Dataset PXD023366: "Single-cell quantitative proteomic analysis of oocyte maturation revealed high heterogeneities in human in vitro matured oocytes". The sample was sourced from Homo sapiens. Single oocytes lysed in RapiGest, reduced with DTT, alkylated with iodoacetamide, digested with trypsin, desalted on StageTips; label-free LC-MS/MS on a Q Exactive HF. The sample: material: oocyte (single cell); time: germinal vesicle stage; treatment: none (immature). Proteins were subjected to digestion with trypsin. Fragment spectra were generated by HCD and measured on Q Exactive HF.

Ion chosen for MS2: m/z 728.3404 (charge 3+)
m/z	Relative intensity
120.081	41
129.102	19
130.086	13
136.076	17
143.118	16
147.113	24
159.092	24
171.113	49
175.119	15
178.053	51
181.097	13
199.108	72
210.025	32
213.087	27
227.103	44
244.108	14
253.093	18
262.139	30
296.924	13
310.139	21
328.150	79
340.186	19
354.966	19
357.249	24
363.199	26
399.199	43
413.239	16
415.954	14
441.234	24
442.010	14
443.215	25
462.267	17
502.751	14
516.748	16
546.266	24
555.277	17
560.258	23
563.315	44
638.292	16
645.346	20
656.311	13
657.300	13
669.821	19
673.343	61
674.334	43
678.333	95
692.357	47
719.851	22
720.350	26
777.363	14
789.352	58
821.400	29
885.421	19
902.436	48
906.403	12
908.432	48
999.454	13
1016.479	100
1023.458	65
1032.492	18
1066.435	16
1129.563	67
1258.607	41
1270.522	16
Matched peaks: {"175.119": "y1", "363.199": "y3", "462.267": "y4", "563.315": "y5", "692.357": "y6", "821.400": "y7", "908.432": "y8", "1023.458": "y9", "171.113": "b2", "560.258": "b5", "673.343": "b6", "885.421": "b8", "443.215": "b8^2+", "1032.492": "b9", "516.748": "b9^2+", "638.292": "b11^2+", "143.118": "a2", "645.346": "a6", "120.081": "immonium F"}
Call: GIHDHLPDFQDSEETVTSR [high]
Mods: none
Molecular formula: C92H139N27O35
Calculated monoisotopic mass: 2181.9927 Da
Share of listed intensity explained: 31%
From protein: Cytoplasmic polyadenylation element-binding protein 1 (CPEB1, Q9BZB8)
Position in protein: 57-75
Stretches of unproven order: G1-I2, H3-H5, P7-D8, T17-S18